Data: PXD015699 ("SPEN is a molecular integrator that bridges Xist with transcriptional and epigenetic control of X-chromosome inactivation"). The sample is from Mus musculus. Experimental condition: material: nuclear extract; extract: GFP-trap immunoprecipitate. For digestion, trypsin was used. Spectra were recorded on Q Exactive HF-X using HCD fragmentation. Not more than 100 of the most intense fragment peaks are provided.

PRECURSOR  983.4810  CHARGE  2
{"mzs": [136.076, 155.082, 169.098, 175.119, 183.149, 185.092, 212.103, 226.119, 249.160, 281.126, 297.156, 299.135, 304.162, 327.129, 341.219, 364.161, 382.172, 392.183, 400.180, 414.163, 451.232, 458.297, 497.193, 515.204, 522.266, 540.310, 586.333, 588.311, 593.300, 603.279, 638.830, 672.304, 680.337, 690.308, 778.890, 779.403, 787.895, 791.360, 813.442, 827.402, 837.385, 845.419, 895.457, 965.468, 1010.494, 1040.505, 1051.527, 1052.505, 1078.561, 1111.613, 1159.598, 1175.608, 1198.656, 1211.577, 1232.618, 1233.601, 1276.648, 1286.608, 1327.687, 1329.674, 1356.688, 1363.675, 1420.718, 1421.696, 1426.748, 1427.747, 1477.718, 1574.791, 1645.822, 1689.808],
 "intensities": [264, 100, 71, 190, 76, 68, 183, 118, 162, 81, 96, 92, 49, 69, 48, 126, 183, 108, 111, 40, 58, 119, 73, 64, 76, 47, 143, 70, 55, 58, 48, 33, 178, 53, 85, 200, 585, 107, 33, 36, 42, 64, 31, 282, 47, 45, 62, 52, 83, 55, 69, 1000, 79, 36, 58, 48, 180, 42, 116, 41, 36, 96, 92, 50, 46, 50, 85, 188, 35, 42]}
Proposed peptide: IYDPGGSTPLGEVSAAFER - firm
Modifications: none; Elemental formula: C87H132N22O30; Theoretical neutral mass: 1964.9480 Da; Mass error: -0.3 ppm; Share of listed intensity explained: 68%; Bonds covered: 16 of 18; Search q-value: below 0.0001; From protein: TNFAIP3-interacting protein 1 (Tnip1, Q9WUU8); Residues: 9-27; Organism: Mus musculus; Neutral mass: 1964.947 Da; Order not shown by the fragments: I1-Y2, G11-E12
Peak assignments: 175.119 y1; 304.162 y2; 451.232 y3; 522.266 y4; 593.300 y5; 680.337 y6; 779.403 y7; 965.468 y9; 1078.561 y10; 1175.608 y11; 588.311 y11 2+; 1276.648 y12; 638.830 y12 2+; 1363.675 y13; 1420.718 y14; 1477.718 y15; 1574.791 y16; 787.895 y16 2+; 1689.808 y17; 845.419 y17 2+; 392.183 b3; 603.279 b6; 690.308 b7; 791.360 b8; 1286.608 b13; 778.890 y16-H2O 2+; 672.304 b7-H2O; 1040.505 b11-H2O; 249.160 a2; 155.082 int PG; 212.103 int PGG; 299.135 int PGGS; 327.129 int DPGG; 400.180 int PGGST; 136.076 immonium Y